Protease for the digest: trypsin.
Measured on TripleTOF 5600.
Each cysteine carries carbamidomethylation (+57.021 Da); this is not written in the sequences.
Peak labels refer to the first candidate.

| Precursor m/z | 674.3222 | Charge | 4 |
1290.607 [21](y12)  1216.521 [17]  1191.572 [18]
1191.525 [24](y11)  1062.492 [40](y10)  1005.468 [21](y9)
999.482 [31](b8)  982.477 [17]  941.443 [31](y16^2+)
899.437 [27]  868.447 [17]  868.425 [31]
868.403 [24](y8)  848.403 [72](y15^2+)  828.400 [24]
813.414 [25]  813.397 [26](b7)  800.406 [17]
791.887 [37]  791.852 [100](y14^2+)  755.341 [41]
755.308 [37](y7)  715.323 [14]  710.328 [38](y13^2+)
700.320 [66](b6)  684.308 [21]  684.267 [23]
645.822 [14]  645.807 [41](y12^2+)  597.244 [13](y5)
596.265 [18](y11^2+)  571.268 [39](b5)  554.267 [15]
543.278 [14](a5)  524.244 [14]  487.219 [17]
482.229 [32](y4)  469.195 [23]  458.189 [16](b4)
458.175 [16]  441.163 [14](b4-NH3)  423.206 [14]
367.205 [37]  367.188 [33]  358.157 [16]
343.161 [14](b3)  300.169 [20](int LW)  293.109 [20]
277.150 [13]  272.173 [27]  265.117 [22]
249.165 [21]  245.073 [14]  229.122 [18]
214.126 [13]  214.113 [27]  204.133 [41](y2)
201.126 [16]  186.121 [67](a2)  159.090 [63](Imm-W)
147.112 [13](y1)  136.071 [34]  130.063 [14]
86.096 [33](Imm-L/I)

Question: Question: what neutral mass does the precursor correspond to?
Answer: 2693.260 Da, calculated as (m/z − 1.00728) × 4.

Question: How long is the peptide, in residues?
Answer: Residues: 23.

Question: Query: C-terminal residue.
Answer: Lysine [K].

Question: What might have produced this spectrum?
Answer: NVEDIELWLYEVEGHLASDDYGK
Confidence: 99%